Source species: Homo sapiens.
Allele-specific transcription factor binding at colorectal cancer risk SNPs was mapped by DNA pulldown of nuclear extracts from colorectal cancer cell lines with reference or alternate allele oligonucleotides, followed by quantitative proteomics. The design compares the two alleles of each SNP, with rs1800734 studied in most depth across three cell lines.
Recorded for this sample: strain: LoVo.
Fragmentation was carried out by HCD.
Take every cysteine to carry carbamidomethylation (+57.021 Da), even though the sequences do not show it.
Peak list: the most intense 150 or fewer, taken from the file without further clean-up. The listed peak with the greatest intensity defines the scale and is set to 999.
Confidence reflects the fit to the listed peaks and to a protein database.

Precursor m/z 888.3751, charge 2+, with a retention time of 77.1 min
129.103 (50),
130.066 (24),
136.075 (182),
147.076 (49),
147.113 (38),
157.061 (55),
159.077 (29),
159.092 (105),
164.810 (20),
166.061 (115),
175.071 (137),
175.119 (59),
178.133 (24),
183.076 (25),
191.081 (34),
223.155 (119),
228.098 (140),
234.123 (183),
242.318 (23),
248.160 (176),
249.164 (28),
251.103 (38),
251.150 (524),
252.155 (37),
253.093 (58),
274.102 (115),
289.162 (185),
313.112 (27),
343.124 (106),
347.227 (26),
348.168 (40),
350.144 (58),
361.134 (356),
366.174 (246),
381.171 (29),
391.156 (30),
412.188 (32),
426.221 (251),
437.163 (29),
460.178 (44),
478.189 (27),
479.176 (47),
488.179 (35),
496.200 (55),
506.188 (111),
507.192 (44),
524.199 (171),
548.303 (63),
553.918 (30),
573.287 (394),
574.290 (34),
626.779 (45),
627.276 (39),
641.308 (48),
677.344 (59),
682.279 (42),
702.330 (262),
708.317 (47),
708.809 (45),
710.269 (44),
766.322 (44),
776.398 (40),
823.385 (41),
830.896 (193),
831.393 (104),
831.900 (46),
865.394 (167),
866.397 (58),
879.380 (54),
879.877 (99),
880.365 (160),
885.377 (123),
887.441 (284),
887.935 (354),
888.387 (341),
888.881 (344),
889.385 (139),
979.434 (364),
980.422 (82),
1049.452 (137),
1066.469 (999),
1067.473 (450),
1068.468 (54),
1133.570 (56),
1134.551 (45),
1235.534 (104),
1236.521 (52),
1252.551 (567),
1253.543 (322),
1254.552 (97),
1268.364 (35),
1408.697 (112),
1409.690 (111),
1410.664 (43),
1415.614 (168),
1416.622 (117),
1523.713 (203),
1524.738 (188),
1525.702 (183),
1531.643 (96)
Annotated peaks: [(175.119, "y1"), (289.162, "y2"), (426.221, "y3"), (573.287, "y4"), (702.330, "y5"), (865.394, "y6"), (979.434, "y7"), (1066.469, "y8"), (1252.551, "y9"), (626.779, "y9(2+)"), (1415.614, "y10"), (708.317, "y10(2+)"), (175.071, "b2"), (361.134, "b4"), (524.199, "b5"), (1049.452, "y8-NH3"), (1235.534, "y9-NH3"), (157.061, "b2-H2O"), (228.098, "b3-H2O"), (343.124, "b4-H2O"), (506.188, "b5-H2O"), (147.076, "a2"), (496.200, "a5"), (159.077, "SA internal"), (274.102, "SAD internal"), (437.163, "SADY internal"), (136.075, "immonium Y"), (159.092, "immonium W"), (507.192, "b5-H2O 13C"), (574.290, "y4 13C"), (627.276, "y9(2+) 13C"), (866.397, "y6 13C"), (1067.473, "y8 13C"), (1068.468, "y8 13C2"), (1416.622, "y10 13C")]
Top hit: SSADYWSNYEFHNR
Chance of being right: 99%
PTMs: none | Precursor error: +1.2 ppm | Intensity explained: 49% | Source protein: Zinc finger C3H1 domain-containing protein (ZFC3H1, O60293) | Protein positions: 1829-1842 | Protein's organism: Homo sapiens | Measured neutral mass: 1774.736 Da | Residues the ladder does not order: A3-D4
Further peaks fit a co-eluting peptide: LHDFQDEIVENSVTK/2 at m/z 887.44, with y1 147.113, y2 248.160, b2 251.150, y3 347.227, b3 366.174, y5 548.303, b5 641.308, y6 677.344, b7 885.377, y10 1133.570, y12 1408.697, y13 1523.713